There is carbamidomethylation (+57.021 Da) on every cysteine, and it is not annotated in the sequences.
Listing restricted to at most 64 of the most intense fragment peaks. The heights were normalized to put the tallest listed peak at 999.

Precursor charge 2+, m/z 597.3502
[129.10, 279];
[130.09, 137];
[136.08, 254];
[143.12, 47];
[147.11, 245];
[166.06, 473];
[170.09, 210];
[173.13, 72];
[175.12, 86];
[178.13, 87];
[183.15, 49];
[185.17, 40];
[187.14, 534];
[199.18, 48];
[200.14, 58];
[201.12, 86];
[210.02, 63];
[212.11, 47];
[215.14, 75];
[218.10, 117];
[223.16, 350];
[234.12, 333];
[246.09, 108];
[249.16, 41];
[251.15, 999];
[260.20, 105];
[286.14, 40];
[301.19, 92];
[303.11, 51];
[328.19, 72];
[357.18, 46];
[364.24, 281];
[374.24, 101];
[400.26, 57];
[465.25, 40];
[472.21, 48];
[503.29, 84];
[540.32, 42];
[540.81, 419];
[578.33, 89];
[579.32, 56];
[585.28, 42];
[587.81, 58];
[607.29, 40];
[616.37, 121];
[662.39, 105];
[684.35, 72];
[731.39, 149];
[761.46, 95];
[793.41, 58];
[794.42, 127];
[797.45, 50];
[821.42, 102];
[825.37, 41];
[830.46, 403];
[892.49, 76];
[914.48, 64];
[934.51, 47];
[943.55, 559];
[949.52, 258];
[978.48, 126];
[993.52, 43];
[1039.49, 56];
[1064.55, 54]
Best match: IHLVDIENIK [0.99]
Calculated monoisotopic mass: 1192.6816 Da; Intensity explained: 49%; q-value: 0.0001; Order not shown by the fragments: none
Fragment matches:
- y1-H2O, 129.10
- y1-NH3, 130.09
- y1, 147.11
- a2, 223.16
- b2, 251.15
- y2, 260.20
- int(LVD), 328.19
- int(IEN), 357.18
- b3, 364.24
- y3, 374.24
- int(DIEN), 472.21
- y4, 503.29
- y9++, 540.81
- b5, 578.33
- y5, 616.37
- y6, 731.39
- y7, 830.46
- b8, 934.51
- y8, 943.55
Probable co-eluting peptide: NMGMVYVVGPK (2+), giving b2 246.09, y3 301.19, b3 303.11, y4 400.26, y6 662.39, y7 761.46, y9 949.52

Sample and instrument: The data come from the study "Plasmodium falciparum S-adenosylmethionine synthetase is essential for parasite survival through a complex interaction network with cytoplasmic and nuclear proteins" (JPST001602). Sample details: organism: Plasmodium falciparum; strain: NF54; extract: streptavidin pull-down of biotinylated proteins; method: nanoLC-MS/MS Orbitrap Exploris 480 DDA positive mode. Protein digestion was performed with trypsin. For these spectra the fragmentation method was HCD.